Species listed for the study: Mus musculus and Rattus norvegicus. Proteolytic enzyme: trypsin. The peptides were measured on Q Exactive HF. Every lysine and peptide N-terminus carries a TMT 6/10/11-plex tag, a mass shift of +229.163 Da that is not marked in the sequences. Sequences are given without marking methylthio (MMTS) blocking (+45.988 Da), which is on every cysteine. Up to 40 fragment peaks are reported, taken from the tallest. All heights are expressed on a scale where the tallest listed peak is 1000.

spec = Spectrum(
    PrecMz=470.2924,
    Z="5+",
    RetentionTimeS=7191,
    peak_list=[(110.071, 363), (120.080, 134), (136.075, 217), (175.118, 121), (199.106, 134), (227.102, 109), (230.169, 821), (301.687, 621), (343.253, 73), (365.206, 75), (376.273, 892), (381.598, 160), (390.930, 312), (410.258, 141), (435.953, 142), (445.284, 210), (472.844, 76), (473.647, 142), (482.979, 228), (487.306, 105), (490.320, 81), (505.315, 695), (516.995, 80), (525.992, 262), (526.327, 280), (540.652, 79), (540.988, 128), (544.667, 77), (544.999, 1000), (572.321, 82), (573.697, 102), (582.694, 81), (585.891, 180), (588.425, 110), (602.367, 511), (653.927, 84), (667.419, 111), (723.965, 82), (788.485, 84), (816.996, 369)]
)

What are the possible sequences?
KKPEYLEGLPEK
Confidence: secure, 99%
Lower-ranked matches: nothing close

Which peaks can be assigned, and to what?
imm(Y) at 136.075, int(PE-CO) at 199.106, int(PE) at 227.102, intact tag at 230.169, y3²⁺ at 301.687, y1 at 376.273, b4³⁺ at 390.930, b5³⁺ at 445.284, b2²⁺ at 472.844, b6³⁺ at 482.979, y2-H2O at 487.306, y2 at 505.315, b7³⁺ at 525.992, b7³⁺ isotope at 526.327, b8³⁺ at 544.999, b9³⁺ at 582.694, b4²⁺ at 585.891, y3 at 602.367, b5²⁺ at 667.419, b6²⁺ at 723.965, b7²⁺ at 788.485, b8²⁺ at 816.996

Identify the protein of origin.
Glutathione S-transferase Mu 2 (Gstm2, P15626, Mus musculus), residues 123 to 134; number of other genes with the same peptide: 3.

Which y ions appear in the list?
y1, y2 and y3.